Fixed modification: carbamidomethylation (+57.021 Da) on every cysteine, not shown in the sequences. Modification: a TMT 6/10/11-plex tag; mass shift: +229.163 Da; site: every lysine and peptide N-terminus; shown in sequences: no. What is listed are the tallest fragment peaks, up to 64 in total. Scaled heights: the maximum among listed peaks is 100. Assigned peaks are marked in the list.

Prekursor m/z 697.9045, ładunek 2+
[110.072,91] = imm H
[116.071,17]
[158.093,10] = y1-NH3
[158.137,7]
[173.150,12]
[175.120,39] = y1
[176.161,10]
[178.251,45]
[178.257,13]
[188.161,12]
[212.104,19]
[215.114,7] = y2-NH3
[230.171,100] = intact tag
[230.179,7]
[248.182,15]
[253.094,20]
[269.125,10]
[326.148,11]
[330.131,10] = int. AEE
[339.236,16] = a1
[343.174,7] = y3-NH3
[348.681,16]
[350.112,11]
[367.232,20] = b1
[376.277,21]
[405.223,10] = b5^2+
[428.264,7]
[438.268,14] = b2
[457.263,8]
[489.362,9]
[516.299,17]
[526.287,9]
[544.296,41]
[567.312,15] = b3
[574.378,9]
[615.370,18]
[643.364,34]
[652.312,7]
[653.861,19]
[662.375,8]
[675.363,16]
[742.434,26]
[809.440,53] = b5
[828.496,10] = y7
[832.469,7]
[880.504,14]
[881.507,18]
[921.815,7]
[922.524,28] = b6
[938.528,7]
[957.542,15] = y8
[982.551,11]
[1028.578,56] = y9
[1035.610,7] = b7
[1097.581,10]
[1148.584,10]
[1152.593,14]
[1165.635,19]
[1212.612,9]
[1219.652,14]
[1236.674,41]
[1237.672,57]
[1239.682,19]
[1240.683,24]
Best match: HAEEIILQGR
Certainty: very strong, 99%
PTMs: only the fixed ones | Formula: C58[13C]4H104N17[15N]O18 | Precursor mass error: +4.6 ppm | Intensity explained: 40% | Bond coverage: 7 of 9 | Protein match: Pseudouridine synthase (Dhaf_3411, B8FPJ7) | Position in protein: 30-39 | Organism: Desulfitobacterium hafniense | Measured neutral mass: 1393.794 Da | Order not shown by the fragments: E4-I5, Q8-G9

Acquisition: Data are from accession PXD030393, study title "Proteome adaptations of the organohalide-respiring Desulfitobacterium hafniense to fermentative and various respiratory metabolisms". Organism of origin: Desulfitobacterium hafniense DCB-2. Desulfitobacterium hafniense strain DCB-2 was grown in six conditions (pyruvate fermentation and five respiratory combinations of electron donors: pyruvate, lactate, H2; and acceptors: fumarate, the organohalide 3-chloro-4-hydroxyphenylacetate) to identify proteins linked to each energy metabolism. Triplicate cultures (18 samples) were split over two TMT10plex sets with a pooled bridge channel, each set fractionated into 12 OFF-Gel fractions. Sample conditions: strain: DCB-2; material: cells; extract: OFF-Gel peptide fraction; fraction: 05. Cleaved with trypsin. Fragmentation was carried out by HCD, with Orbitrap Fusion Lumos as the instrument.